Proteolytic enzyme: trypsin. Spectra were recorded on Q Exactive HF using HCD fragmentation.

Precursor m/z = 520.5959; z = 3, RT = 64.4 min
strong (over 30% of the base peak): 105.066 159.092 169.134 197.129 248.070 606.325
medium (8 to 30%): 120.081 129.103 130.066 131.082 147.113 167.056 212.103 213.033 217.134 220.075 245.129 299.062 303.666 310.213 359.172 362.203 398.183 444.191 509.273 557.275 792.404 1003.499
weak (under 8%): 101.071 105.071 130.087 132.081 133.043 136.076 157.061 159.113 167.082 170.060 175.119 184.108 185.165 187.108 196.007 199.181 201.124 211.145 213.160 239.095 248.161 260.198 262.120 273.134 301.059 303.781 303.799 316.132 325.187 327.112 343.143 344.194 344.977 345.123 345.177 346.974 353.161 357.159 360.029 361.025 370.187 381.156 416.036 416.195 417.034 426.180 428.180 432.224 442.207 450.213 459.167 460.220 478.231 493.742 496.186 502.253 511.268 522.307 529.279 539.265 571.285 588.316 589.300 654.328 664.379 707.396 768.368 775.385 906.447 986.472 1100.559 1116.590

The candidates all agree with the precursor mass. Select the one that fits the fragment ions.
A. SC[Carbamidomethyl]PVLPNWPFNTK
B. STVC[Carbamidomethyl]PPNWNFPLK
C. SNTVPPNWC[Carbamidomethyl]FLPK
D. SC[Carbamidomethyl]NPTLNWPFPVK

Candidate A, SC[Carbamidomethyl]PVLPNWPFNTK.

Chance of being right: 0.99
Interpreted peaks: y1 (147.113) | y2 (248.161) | y3 (362.203) | y4 (509.273) | y5 (606.325) | y5^2+ (303.666) | y6 (792.404) | y7 (906.447) | y8 (1003.499) | y8^2+ (502.253) | y9 (1116.590) | b2 (248.070) | b3 (345.123) | b4 (444.191) | b5 (557.275) | b6 (654.328) | b7 (768.368) | y1-H2O (129.103) | y1-NH3 (130.087) | y3-H2O (344.194) | y3-NH3 (345.177) | y5-H2O (588.316) | y5-NH3 (589.300) | y6-NH3 (775.385) | y8-NH3 (986.472) | y8-NH3^2+ (493.742) | b3-H2O (327.112) | b4-H2O (426.180) | b5-H2O (539.265) | a2 (220.075) | a4 (416.195) | a5 (529.279) | PV-CO internal (169.134) | PN-CO internal (184.108) | VL-CO internal (185.165) | PV internal (197.129) | LP internal (211.145) | PN internal (212.103) | VL internal (213.160) | PF-CO internal (217.134) | PF internal (245.129) | FN internal (262.120) | PVL internal (310.213) | LPN internal (325.187) | C[Carbamidomethyl]PV internal (357.159) | PFN internal (359.172) | PNW internal (398.183) | PFNT internal (460.220) | LPNW internal (511.268) | imm F (120.081) | imm C(cam) (133.043) | imm W (159.092)